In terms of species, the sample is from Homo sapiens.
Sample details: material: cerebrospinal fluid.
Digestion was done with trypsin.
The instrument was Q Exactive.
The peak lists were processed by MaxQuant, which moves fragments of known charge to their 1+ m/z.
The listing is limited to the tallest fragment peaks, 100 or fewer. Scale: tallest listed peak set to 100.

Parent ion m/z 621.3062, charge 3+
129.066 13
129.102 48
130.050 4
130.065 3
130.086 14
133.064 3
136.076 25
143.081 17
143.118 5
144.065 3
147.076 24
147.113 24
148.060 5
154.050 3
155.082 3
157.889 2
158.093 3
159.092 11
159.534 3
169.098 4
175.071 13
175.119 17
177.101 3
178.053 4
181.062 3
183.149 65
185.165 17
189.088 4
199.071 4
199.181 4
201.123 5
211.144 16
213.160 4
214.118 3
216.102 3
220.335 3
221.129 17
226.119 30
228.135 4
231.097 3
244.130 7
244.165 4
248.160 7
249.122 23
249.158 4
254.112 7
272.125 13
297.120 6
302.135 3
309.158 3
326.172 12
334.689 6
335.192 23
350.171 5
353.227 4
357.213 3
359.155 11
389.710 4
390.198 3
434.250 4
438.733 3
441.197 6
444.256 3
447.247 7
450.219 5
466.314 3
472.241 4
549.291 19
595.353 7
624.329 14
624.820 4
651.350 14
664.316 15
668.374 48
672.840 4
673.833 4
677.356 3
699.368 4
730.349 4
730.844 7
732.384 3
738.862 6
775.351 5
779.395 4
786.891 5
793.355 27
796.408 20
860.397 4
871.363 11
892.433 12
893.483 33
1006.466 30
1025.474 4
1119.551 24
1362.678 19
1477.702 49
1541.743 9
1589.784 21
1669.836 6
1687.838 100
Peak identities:
y1-H2O 129.102
y1-NH3 130.086
a2 147.076
y1 147.113
y3-H2O²⁺ 159.092
b2 175.071
int PL-CO 183.149
int ST 189.088
int PL 211.144
int NV 214.118
int LN 228.135
a3 244.130
y2 248.160
b3-H2O 254.112
b3 272.125
int VDS 302.135
int PLD 326.172
y3 335.192
int N[Deamidated]KL 357.213
int DN[Deamidated]K 359.155
int PLDN[Deamidated] 441.197
y4 450.219
int LDN[Deamidated]K 472.241
y5 549.291
y11²⁺ 624.329
y6 664.316
y12-H2O²⁺ 672.840
y13-H2O²⁺ 730.349
y13-NH3²⁺ 730.844
y7-H2O 775.351
y14-H2O²⁺ 786.891
y7 793.355
y8 892.433
y9 1006.466
y10 1119.551
y12 1362.678
y13 1477.702
y15-H2O 1669.836
y15 1687.838
Assignment: SSPLDN[Deamidated]KLNVEDVDSTK
Posterior probability: 0.90
Modified residues: deamidation on N6; Formula: C77H128N20O33; Share of listed intensity explained: 57%; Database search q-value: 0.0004; Source protein: Secretogranin-3 (SCG3, Q8WXD2); Position in protein: 96-112; Species: Homo sapiens; Measured neutral mass: 1860.897 Da; Stretches of unproven order: none